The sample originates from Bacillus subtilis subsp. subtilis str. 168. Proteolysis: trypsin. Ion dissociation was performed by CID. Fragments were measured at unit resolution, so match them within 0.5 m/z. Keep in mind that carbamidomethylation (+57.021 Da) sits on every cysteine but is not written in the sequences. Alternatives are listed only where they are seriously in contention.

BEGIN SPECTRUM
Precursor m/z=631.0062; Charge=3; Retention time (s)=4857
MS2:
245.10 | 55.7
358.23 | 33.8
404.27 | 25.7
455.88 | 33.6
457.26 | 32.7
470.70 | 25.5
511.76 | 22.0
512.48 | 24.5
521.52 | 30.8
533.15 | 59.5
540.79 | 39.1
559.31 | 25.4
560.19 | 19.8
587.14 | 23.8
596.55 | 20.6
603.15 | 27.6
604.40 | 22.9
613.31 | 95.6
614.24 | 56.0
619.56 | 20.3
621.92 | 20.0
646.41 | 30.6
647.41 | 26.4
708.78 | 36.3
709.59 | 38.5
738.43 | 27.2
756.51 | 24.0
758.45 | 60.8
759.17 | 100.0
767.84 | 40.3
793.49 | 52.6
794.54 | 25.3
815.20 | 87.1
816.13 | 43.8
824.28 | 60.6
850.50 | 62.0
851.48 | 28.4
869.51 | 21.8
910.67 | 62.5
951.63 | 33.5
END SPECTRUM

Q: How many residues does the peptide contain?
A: It has 17 residues.

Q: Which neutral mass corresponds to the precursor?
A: A neutral mass of 1889.997 Da follows from (m/z − 1.00728) × 3.

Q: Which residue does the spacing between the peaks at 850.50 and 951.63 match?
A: The two peaks differ by 101.13; this matches threonine (T), residue mass 101.05.

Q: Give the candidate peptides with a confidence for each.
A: DEIVVTVIATGFIEQEK
Match confidence: 0.99

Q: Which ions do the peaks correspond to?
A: y7 850.50 | y15 2+ 824.28 | b2 245.10 | y6 793.49 | y14 2+ 767.84 | b3 358.23 | y8 951.63 | b4 457.26 | b10 2+ 521.52 | y5 646.41 | y7 isotope 851.48 | b7-H2O 738.43 | y3 404.27 | b9 2+ 470.70 | y10-H2O 2+ 559.31 | y6 isotope 794.54 | b7 756.51 | y9 2+ 511.76 | b8 869.51

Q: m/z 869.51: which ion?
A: m/z 869.51 is due to b8, that is, the first 8 residues (DEIVVTVI), charge 1+.

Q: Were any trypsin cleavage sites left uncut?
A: It has none.